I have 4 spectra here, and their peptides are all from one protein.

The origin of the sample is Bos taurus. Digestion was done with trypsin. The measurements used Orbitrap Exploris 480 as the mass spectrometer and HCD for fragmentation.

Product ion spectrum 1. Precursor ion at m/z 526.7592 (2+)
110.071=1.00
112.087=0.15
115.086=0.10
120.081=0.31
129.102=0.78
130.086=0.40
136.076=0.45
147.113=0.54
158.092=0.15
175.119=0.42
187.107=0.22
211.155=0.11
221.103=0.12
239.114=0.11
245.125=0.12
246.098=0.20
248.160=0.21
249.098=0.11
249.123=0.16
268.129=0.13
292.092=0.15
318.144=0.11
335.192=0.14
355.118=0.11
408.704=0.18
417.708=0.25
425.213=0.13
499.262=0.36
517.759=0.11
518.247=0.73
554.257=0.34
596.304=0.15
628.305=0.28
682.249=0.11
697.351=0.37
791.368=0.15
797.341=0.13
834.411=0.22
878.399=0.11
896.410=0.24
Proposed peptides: {"RVQDEYSR": 0.99}
Annotated peaks:
* 175.12 = y_1+
* 425.21 = y_3+
* 554.26 = y_4+
* 797.34 = y_6+
* 896.41 = y_7+
* 499.26 = b_4+
* 628.31 = b_5+
* 791.37 = b_6+
* 878.40 = b_7+
* 158.09 = y_1-NH3+
* 245.13 = y_2-NH3+
* 517.76 = precursor-H2O++
* 518.25 = precursor-NH3++
* 112.09 = Imm-R-NH3
* 136.08 = Imm-Y

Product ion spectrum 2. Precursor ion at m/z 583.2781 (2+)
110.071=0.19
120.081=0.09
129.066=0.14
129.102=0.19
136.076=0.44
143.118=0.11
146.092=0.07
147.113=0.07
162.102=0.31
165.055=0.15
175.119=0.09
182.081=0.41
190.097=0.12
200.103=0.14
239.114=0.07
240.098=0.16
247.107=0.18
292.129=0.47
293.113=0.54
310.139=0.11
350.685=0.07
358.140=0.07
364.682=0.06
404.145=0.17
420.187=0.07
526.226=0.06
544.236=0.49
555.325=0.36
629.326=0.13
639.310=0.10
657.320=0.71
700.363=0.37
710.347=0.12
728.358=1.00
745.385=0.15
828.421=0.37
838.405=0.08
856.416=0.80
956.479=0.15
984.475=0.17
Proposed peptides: {"EREELAQQY": 0.99}
Annotated peaks:
* 182.08 = y_1+
* 310.14 = y_2+
* 544.24 = b_4+
* 657.32 = b_5+
* 728.36 = b_6+
* 364.68 = b_6++
* 856.42 = b_7+
* 984.48 = b_8+
* 292.13 = y_2-H2O+
* 293.11 = y_2-NH3+
* 420.19 = y_3-H2O+
* 526.23 = b_4-H2O+
* 639.31 = b_5-H2O+
* 710.35 = b_6-H2O+
* 838.41 = b_7-H2O+
* 629.33 = a_5+
* 700.36 = a_6+
* 828.42 = a_7+
* 956.48 = a_8+
* 200.10 = internal AQ
* 136.08 = Imm-Y

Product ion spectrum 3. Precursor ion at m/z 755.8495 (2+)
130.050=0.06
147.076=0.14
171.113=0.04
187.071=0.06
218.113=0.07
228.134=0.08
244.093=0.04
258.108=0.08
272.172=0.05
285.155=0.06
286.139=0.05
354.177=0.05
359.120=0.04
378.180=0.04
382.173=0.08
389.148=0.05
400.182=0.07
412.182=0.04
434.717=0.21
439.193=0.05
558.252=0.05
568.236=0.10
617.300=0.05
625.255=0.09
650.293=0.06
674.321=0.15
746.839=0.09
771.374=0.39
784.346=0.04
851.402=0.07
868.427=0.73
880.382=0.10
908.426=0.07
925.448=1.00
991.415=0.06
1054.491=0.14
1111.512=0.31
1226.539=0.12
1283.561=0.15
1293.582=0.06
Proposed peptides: {"GGLGDGEGPPGGRGEAQ": 0.99}
Annotated peaks:
* 147.08 = y_1+
* 218.11 = y_2+
* 617.30 = y_6+
* 674.32 = y_7+
* 771.37 = y_8+
* 868.43 = y_9+
* 434.72 = y_9++
* 925.45 = y_10+
* 1054.49 = y_11+
* 1111.51 = y_12+
* 1226.54 = y_13+
* 1283.56 = y_14+
* 228.13 = b_3+
* 285.16 = b_4+
* 400.18 = b_5+
* 1293.58 = b_15+
* 130.05 = y_1-NH3+
* 851.40 = y_9-NH3+
* 908.43 = y_10-NH3+
* 382.17 = b_5-H2O+
* 439.19 = b_6-H2O+
* 568.24 = b_7-H2O+
* 625.26 = b_8-H2O+
* 746.84 = precursor-H2O++
* 171.11 = internal GL
* 187.07 = internal GE
* 244.09 = internal GEG
* 258.11 = internal GEA
* 286.14 = internal LGD
* 359.12 = internal GDGE

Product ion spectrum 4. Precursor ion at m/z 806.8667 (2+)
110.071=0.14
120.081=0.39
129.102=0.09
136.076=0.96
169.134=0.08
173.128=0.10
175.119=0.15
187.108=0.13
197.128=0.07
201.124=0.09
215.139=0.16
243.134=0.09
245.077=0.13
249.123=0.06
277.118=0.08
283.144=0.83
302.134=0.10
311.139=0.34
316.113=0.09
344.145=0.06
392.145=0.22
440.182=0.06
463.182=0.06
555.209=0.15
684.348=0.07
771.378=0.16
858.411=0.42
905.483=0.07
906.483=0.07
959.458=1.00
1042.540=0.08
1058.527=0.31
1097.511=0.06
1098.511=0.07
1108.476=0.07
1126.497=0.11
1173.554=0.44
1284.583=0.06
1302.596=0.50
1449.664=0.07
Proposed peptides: {"YFEDVTSSNTFFR": 0.99}
Annotated peaks:
* 175.12 = y_1+
* 684.35 = y_5+
* 771.38 = y_6+
* 858.41 = y_7+
* 959.46 = y_8+
* 1058.53 = y_9+
* 1173.55 = y_10+
* 1302.60 = y_11+
* 1449.66 = y_12+
* 311.14 = b_2+
* 440.18 = b_3+
* 555.21 = b_4+
* 1284.58 = y_11-H2O+
* 283.14 = a_2+
* 173.13 = internal VT-CO
* 201.12 = internal VT
* 245.08 = internal ED
* 249.12 = internal TF
* 277.12 = internal FE
* 344.15 = internal EDV
* 392.15 = internal FED
* 120.08 = Imm-F
* 136.08 = Imm-Y

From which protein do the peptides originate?
Synaptic vesicle glycoprotein 2A (SV2A, Q29397).

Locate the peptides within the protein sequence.
RVQDEYSR (36-43), GGLGDGEGPPGGRGEAQ (124-140), EREELAQQY (144-152), YFEDVTSSNTFFR (535-547).

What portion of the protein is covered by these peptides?
Coverage 6% (47/742 residues).